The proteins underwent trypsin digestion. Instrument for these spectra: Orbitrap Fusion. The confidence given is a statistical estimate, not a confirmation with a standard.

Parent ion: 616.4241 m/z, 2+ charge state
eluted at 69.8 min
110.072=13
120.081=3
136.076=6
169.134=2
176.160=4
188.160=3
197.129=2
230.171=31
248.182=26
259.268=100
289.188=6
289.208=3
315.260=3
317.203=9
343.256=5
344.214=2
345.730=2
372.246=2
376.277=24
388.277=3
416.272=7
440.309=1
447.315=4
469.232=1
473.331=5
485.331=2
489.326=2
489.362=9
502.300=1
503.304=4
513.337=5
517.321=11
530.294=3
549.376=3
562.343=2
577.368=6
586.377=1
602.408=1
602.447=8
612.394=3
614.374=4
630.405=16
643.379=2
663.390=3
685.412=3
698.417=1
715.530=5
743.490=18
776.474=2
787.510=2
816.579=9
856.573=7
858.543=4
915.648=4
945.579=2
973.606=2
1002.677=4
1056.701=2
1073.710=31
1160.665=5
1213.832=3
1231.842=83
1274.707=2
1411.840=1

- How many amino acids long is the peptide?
  Length: 7 residues.

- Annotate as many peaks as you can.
  376.28: y1
489.36: y2
602.45: y3
715.53: y4
816.58: y5
915.65: y6
317.20: b1
416.27: b2
517.32: b3
630.41: b4
743.49: b5
856.57: b6
612.39: b4-H2O
289.21: a1
388.28: a2
489.33: a3
602.41: a4
1231.84: p
230.17: whole tag

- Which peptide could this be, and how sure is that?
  {"(tmt)-SVTLLIK(tmt)": "99%"}